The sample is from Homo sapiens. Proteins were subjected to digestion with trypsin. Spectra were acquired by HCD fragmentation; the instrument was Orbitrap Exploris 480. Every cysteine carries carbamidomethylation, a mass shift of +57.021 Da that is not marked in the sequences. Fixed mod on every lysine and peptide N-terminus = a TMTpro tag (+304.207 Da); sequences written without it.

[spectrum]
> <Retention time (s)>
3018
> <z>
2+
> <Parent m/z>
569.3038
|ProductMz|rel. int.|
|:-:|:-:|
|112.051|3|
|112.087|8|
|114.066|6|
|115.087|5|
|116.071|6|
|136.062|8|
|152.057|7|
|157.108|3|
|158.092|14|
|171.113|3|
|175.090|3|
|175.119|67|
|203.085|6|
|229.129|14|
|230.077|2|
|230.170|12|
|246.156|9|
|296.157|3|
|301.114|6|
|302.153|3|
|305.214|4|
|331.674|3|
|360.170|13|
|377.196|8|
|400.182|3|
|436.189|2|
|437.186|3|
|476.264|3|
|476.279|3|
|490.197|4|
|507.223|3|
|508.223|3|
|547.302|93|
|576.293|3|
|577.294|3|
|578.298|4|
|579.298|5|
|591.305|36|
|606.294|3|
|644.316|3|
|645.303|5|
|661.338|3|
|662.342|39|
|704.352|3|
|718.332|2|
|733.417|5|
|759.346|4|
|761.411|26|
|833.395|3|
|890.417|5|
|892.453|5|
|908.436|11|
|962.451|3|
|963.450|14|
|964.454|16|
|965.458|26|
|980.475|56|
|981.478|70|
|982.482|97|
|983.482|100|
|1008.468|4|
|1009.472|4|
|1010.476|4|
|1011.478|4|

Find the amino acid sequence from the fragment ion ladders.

The precursor appears at m/z 569.3038 with charge 2+; its neutral mass is 1136.593 Da.

y ladder, starting at 19.018 for water plus a proton, read from the C-terminus:
y1 175.119: +156.101 = R
y2 246.156: +71.037 = A
y3 377.196: +131.040 = M
y4 476.264: +99.068 = V
y5 547.302: +71.038 = A
Taking the last y ion from MH+ leaves 590.30 = a gap, not read here

b fragments, read from the N-terminus, starting with one proton (1.007):
b2 476.279: +475.272 = tentatively G + N, after taking off the terminal +304.21, order unknown
b3 591.305: +115.026 = D
b4 662.342: +71.037 = A
b5 761.411: +99.069 = V
b6 892.453: +131.042 = M
From the final b ion to the full peptide (MH+, water subtracted): 227.14 = tentatively A + R, or L/I + N, or Q + V, order unknown

That gives [475.272]DAVMAR; these steps do not settle the rest.

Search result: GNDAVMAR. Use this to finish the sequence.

[TMTpro]-GN weighs 475.272, for the gap of 475.272.
Total: 1136.593 Da calculated, 1136.593 Da from the precursor.

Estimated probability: 0.99
Marked peaks: imm R-NH3 at 112.087 | y1-H2O at 157.108 | y1-NH3 at 158.092 | y1 at 175.119 | y2-NH3 at 229.129 | y2 at 246.156 | NDA internal at 301.114 | AVM internal at 302.153 | cleaved tag at 305.214 | y3-NH3 at 360.170 | y3 at 377.196 | NDAV internal at 400.182 | y4 at 476.264 | b2 at 476.279 | y5 at 547.302 | b3 at 591.305 | y6-H2O at 644.316 | y6-NH3 at 645.303 | b4 at 662.342 | a5 at 733.417 | y7-NH3 at 759.346 | b5 at 761.411 | b6 at 892.453